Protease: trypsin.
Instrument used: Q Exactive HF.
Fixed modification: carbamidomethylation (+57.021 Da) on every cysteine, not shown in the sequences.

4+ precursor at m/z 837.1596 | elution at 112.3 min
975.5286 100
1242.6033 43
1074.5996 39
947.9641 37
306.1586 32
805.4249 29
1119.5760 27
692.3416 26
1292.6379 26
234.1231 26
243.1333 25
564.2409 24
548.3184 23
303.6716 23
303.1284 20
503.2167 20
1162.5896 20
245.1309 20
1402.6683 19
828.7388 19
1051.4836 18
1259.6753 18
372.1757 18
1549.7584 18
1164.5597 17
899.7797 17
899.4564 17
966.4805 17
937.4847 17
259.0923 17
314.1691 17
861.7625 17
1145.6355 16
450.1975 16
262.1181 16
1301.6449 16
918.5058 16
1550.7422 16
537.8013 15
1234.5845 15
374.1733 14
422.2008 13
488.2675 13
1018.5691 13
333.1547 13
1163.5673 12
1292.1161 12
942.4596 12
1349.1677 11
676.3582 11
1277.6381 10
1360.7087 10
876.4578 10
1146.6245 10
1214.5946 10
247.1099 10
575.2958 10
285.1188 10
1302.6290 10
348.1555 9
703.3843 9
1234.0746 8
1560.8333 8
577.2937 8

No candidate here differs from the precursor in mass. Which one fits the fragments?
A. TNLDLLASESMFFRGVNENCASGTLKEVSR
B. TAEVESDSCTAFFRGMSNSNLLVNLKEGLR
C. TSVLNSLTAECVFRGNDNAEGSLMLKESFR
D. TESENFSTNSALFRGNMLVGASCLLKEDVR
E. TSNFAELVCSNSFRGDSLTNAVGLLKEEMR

The answer is E. b and y ions matched to peaks: 0 for A, 0 for B, 0 for C, 1 for D and 22 for E.

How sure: 99%
What each peak is:
- 234.1231: internal NF-CO
- 243.1333: internal EL
- 259.0923: internal EE
- 262.1181: internal NF
- 285.1188: b3-H2O
- 303.1284: b3
- 306.1586: y2
- 314.1691: internal AEL
- 333.1547: internal NFA
- 348.1555: internal FAE
- 422.2008: a4
- 450.1975: b4
- 488.2675: y8++
- 503.2167: b5-H2O
- 537.8013: y9++
- 564.2409: y4
- 692.3416: y5
- 805.4249: y6
- 828.7388: y22+++
- 861.7625: y23+++
- 899.4564: y24+++
- 918.5058: y7
- 942.4596: y25+++
- 975.5286: y8
- 1074.5996: y9
- 1145.6355: y10
- 1162.5896: y21++
- 1234.0746: y22-NH3++
- 1234.5845: y22-NH3++ iso1
- 1242.6033: y22++
- 1259.6753: y11
- 1292.1161: y23++
- 1360.7087: y12
- 1560.8333: y14